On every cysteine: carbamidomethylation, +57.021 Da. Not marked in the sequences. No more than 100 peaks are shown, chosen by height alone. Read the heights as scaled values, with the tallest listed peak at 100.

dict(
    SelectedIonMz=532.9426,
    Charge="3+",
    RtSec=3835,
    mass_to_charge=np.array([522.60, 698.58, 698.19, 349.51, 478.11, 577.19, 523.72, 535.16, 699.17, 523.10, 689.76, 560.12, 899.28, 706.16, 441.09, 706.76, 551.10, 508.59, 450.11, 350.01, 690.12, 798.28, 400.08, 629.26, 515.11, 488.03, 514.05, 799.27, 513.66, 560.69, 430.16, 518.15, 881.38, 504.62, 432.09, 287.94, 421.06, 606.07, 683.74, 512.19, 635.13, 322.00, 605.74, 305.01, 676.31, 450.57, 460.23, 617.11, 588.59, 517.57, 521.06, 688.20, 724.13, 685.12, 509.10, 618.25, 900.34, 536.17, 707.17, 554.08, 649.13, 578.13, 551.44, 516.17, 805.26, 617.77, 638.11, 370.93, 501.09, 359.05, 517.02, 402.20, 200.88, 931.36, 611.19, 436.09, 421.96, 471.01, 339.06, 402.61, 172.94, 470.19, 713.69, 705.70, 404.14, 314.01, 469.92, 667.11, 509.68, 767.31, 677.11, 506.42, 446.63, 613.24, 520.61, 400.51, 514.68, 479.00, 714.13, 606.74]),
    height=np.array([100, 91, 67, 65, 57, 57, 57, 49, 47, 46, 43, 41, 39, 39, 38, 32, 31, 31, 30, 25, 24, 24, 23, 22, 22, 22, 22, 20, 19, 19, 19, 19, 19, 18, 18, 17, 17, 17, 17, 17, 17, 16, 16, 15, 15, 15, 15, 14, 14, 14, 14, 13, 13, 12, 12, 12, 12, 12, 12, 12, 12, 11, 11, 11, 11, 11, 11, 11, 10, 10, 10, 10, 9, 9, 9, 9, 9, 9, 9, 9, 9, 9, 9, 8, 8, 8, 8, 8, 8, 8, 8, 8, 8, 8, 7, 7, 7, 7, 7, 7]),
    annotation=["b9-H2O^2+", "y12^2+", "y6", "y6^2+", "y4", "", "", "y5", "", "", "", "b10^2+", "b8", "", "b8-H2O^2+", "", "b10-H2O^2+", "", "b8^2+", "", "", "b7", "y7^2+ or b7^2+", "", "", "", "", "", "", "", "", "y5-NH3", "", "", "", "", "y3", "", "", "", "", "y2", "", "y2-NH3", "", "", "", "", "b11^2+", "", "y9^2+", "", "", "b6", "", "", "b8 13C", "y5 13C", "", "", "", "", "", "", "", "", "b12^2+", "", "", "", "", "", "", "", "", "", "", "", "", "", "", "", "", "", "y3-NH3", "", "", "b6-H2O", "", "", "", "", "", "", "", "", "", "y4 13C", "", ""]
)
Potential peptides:
  TVFHAELTYGGVFR, 99%
Chemical formula: C75H109N19O20 | Theoretical neutral mass: 1595.8096 Da | Precursor error: -2.3 ppm | Backbone bonds with an ion: 9 of 13 | Observed mass: 1595.806 Da | Order taken from the database: T1-V2, F3-A5, F13-R14

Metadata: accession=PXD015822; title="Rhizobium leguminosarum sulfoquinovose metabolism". Organism: Rhizobium cf. leguminosarum. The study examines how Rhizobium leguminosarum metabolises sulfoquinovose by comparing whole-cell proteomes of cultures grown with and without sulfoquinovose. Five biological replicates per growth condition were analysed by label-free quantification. Experimental condition: material: whole cell lysate; treatment: sulfoquinovose. Proteins were subjected to digestion with trypsin. Precursors were fragmented using CID; instrument: LTQ Orbitrap Elite. MS2 resolution: low (0.5 m/z tolerance).